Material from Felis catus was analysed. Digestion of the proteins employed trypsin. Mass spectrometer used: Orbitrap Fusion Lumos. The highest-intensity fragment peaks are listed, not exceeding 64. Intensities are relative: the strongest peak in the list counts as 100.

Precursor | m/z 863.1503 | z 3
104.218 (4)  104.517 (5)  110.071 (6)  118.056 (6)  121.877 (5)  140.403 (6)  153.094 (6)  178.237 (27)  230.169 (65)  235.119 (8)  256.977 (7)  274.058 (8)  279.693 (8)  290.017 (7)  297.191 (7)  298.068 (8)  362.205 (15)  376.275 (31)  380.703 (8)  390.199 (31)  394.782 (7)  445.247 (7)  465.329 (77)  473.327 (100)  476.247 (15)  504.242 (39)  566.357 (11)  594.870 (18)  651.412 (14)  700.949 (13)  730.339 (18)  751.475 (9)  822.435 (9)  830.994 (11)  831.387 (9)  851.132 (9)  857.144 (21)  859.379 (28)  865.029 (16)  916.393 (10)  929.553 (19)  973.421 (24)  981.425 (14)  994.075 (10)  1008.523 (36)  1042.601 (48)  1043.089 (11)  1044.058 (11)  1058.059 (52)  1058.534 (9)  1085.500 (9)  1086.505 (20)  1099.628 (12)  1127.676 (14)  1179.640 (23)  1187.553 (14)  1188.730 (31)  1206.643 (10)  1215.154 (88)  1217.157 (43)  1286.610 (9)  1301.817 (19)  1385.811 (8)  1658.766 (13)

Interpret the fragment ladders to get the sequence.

A precursor at m/z 863.1503 with charge 3+ means a neutral mass of 2586.429 Da.

The y-ion series, read from the C-terminus, with a start of 19.018 (water plus a proton):
y1 376.275: +357.257 = K(+229.16)
y2 473.327: +97.052 = P
y(n) 1188.730: +715.403 = an unread stretch
y(n) 1301.817: +113.087 = L/I
The whole peptide (MH+) lies 1285.62 above the last y ion, matching an unread stretch

From a start of one proton (1.007), the b ions read from the N-terminal end:
b1 390.199: +389.192 = C(+57.02) with the terminal +229.16
b2 504.242: +114.043 = N
b4 730.339: +226.097 = a gap that may be E + P (this step gives no order)
b5 859.379: +129.040 = E
b6 916.393: +57.014 = G
b7 973.421: +57.028 = G
b8 1086.505: +113.084 = L/I
b9 1187.553: +101.048 = T
b10 1286.610: +99.057 = V

That gives [+229.1629]-C[+57.0215]N<226.097>EGGLTVL<715.403>PK[+229.1629]; these steps do not settle the rest. Mass does not tell L from I, so L stands for either.

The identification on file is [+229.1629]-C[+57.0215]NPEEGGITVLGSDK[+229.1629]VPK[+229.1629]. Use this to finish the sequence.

Gap 226.097 -> PE (226.095)
Gap 715.403 -> GSDK[+229.1629]V (715.407)
Calculated mass 2586.430 Da; observed 2586.429 Da.

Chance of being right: 0.99
Assigned peaks:
230.169 whole tag
362.205 a1+
376.275 y1+
390.199 b1+
465.329 y4++
473.327 y2+
476.247 a2+
504.242 b2+
566.357 y6++
594.870 y7++
651.412 y8++
700.949 y9++
730.339 b4+
751.475 y10++
831.387 a5+
857.144 prec-H2O+++
859.379 b5+
865.029 y13++
916.393 b6+
929.553 y14++
973.421 b7+
994.075 y15++
1008.523 b15++
1042.601 y16++
1058.059 b16++
1086.505 b8+
1099.628 y17++
1187.553 b9+
1188.730 y7+
1286.610 b10+
1301.817 y8+